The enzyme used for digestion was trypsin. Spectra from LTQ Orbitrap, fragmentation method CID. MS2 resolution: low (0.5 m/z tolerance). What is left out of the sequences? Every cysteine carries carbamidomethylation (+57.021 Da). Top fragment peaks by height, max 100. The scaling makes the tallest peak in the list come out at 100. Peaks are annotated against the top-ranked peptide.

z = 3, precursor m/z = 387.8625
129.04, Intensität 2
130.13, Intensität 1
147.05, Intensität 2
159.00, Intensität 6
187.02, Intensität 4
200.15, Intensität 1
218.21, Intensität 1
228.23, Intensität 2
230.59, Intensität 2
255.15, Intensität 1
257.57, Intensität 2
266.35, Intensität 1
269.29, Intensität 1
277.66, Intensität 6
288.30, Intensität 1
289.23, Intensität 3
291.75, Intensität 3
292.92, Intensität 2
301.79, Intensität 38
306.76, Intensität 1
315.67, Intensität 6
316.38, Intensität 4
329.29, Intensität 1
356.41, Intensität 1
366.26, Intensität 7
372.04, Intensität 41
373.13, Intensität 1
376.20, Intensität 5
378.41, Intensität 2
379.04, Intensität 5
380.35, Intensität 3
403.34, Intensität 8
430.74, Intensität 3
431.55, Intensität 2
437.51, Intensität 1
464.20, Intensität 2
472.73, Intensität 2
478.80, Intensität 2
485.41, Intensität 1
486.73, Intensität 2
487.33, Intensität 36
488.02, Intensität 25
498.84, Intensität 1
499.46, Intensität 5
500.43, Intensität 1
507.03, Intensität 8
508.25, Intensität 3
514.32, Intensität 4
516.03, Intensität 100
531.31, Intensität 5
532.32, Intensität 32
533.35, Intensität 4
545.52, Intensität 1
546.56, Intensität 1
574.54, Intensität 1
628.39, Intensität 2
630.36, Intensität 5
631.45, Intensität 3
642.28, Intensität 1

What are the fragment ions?
ion	m/z
y3 +AAK	289.23
y4 +N	403.34
y5 +E	532.32
y9++	487.33
y10++ +G	516.03
b5	531.31
b6 +V	630.36
b6++	315.67
b7++ +E	380.35
y5 isotope	533.35

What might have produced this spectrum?
MGRDAVENAAK
Estimated confidence: 99%